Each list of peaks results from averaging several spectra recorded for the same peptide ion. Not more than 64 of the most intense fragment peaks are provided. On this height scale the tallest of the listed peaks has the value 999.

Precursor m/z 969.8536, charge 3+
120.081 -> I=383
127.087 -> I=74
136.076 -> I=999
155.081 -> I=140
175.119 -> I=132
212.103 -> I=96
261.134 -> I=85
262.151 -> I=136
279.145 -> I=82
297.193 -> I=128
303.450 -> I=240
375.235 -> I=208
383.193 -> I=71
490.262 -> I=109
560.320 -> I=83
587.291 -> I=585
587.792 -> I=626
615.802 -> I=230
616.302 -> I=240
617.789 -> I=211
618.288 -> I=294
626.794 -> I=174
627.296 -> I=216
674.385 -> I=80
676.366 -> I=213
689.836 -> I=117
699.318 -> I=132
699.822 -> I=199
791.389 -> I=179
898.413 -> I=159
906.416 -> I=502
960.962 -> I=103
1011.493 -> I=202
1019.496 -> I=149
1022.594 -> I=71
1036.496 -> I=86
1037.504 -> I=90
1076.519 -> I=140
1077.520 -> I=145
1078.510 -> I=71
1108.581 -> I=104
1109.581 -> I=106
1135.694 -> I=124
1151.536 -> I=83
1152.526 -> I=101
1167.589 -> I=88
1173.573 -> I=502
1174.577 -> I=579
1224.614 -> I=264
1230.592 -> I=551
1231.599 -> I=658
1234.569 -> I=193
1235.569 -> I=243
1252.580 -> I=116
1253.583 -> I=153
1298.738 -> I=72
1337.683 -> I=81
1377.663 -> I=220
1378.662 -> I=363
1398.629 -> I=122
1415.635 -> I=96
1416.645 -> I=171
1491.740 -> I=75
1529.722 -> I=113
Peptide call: VEIVRGPSALLYGSGALGGVISYDTVDAK
Match probability: 90%
Mods: none
Molecular formula: C130H211N33O42
Monoisotopic mass: 2906.5389 Da
Share of listed intensity explained: 15%
Backbone bonds with an ion: 8 of 28
Residues the ladder does not order: V1-L10, G13-A16, G19-V20, S22-K29
Peak identities:
136.08: Y immonium
898.41: y8
1011.49: y9
1022.59: b10
1135.69: b11
1167.59: y11
1224.61: y12
1298.74: b12
1337.68: y13

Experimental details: The sample was prepared from Escherichia coli. The data were collected using HCD fragmentation.